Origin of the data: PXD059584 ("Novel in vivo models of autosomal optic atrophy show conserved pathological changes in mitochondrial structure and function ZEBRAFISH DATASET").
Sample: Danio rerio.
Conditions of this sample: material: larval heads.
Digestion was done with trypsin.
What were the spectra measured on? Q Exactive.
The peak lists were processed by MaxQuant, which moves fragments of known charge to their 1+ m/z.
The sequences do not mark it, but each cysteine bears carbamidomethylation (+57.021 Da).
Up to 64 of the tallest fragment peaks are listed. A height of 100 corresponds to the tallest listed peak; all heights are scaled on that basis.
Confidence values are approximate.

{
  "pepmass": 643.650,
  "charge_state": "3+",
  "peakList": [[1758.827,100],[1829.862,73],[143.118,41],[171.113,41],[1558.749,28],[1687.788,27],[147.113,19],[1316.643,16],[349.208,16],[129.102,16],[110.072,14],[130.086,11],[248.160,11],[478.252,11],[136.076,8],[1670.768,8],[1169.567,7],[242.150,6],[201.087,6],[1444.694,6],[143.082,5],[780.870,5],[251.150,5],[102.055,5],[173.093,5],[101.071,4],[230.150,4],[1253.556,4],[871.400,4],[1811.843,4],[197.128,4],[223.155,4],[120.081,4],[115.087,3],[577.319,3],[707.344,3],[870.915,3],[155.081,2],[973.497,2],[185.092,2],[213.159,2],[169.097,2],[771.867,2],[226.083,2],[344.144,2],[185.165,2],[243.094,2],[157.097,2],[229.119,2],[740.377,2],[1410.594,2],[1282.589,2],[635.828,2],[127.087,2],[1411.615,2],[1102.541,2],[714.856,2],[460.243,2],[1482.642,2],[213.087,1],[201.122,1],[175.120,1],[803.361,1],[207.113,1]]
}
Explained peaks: y1 at 147.113, y2 at 248.160, y3 at 349.208, y4 at 478.252, y5 at 577.319, y6 at 740.377, y11 at 1316.643, y12 at 1444.694, y13 at 1558.749, y14 at 1687.788, y15 at 1758.827, y16 at 1829.862, b2 at 171.113, b3 at 242.150, y1-18 at 129.102, y1-17 at 130.086, y2-18 at 230.150, y4-18 at 460.243, y14-17 at 1670.768, y15-18(2+) at 870.915, y15-17(2+) at 871.400, y16-18 at 1811.843, a2 at 143.118, AA-28 internal at 115.087, AA internal at 143.082, AE-28 internal at 173.093, AE internal at 201.087, VE-28 internal at 201.122, VE internal at 229.119, imm Q at 101.071, imm E at 102.055, imm F at 120.081, imm Y at 136.076
Likeliest peptide: VAAENQFGRSEYVETTK
Estimated probability: 0.99
Lower-ranked matches: nothing close
Mods: none; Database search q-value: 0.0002; Source protein: Titin isoform X1 (ttn.2, A0AC58GHF7); Organism: Danio rerio; Measured neutral mass: 1927.928 Da